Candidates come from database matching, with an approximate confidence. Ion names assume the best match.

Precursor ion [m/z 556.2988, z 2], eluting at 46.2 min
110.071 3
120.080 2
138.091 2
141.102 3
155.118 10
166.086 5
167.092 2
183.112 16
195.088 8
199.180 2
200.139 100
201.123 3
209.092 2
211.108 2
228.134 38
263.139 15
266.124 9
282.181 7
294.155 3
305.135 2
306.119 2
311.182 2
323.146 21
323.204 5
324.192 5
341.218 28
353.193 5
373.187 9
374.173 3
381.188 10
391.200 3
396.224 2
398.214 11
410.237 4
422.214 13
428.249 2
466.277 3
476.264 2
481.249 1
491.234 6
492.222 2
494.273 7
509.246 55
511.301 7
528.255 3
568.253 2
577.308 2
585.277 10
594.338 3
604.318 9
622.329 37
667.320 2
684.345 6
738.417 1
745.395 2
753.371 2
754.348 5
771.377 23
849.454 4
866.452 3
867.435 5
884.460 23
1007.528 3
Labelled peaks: 110.071 (imm H), 120.080 (imm F), 166.086 (y1), 167.092 (internal GH-CO), 183.112 (internal LS-H2O), 195.088 (internal GH), 200.139 (a2), 201.123 (internal LS), 211.108 (b2-NH3), 228.134 (b2), 263.139 (y2), 266.124 (internal HQ), 294.155 (internal VGH), 323.146 (internal GHQ), 323.204 (b3-H2O), 324.192 (b3-NH3), 341.218 (b3), 373.187 (y3-H2O), 374.173 (y3-NH3), 381.188 (internal SVGH), 391.200 (y3), 410.237 (b4-H2O), 422.214 (internal VGHQ), 428.249 (b4), 528.255 (y4), 568.253 (y5-NH3), 585.277 (y5), 667.320 (y6-NH3), 684.345 (y6), 753.371 (y7-H2O), 754.348 (y7-NH3), 771.377 (y7), 849.454 (b8), 866.452 (y8-H2O), 867.435 (y8-NH3), 884.460 (y8)
First choice: NLLSVGHQPF
How sure: 99%
Modified residues: none
Calculated mass: 1110.5822 Da
Precursor error: +0.8 ppm
Backbone bonds with an ion: 8 of 9
Stretches of unproven order: N1-L2

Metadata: This sample is of Homo sapiens origin. Fragmentation by HCD.